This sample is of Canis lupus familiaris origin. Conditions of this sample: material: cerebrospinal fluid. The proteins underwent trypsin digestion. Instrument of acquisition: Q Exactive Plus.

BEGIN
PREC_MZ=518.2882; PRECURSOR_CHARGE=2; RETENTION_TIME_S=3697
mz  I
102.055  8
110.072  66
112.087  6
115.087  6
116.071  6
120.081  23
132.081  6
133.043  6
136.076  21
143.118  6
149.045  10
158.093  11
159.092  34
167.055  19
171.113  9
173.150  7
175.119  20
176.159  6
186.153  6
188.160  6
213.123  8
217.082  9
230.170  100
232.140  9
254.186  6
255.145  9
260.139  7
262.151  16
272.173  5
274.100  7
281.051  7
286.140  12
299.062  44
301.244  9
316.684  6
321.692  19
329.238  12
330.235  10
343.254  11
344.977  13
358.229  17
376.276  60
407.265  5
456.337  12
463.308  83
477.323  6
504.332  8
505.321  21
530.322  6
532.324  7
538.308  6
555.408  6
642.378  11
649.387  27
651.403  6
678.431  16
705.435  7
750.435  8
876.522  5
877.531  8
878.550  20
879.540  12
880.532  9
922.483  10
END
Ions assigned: {"376.276": "y1 +K(tmt)", "463.308": "y2 +S", "649.387": "y3 +W", "750.435": "y4 +T", "922.483": "y6 +GD", "171.113": "b2 +IG", "286.140": "b3 +D", "143.118": "a2", "159.092": "W immonium", "230.170": "tag ion"}
Candidates:
1. IGDTWSK(tmt): firm
Modified residues: a TMT 6/10/11-plex tag on K7
Calculated monoisotopic mass: 1034.5600 Da
Precursor mass error: +1.8 ppm
Bond coverage: 6 of 6
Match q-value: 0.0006
Neutral mass: 1034.562 Da
Stretches of unproven order: none